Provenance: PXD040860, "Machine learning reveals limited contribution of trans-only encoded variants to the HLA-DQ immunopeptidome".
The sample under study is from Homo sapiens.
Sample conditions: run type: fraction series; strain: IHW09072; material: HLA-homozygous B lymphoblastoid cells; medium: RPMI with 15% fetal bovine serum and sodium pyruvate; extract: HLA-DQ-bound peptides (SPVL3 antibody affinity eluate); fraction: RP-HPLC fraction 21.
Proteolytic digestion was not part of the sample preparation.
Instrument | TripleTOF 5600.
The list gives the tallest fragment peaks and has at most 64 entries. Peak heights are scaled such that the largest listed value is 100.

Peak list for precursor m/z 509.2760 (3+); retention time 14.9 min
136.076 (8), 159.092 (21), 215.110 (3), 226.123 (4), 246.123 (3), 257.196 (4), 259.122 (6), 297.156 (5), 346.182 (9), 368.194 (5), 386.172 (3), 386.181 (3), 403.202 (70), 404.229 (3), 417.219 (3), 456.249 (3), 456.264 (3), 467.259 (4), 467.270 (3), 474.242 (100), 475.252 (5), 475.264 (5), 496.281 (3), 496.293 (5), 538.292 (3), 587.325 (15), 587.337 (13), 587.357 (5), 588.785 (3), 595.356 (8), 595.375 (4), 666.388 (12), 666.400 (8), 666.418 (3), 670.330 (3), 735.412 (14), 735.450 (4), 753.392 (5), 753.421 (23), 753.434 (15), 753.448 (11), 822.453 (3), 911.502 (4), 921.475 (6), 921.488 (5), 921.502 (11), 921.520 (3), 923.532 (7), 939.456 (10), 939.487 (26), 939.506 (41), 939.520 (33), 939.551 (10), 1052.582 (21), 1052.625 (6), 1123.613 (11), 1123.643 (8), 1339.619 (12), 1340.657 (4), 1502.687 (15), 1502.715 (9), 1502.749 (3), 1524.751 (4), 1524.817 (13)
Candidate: KPQAAVASWLAGGGRG [0.99]
Intensity explained: 54%
Bond coverage: 8 of 15
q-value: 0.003
Observed mass: 1524.806 Da
Order taken from the database: K1-A5, G13-G16
Assigned peaks: 474.242: y6 | 403.202: y5 | 939.506: b9 | 753.421: b8 | 159.092: imm(W) | 1052.582: b10 | 587.325: y7 | 735.412: b8-H2O | 666.388: b7 | 1123.613: b11 | 346.182: y4 | 595.356: b6 | 368.194: int PQAA | 297.156: int PQA | 921.488: b9-H2O | 496.293: b5 | 911.502: a9 | 467.259: int PQAAV | 215.110: y2-NH3 | 386.181: y5-NH3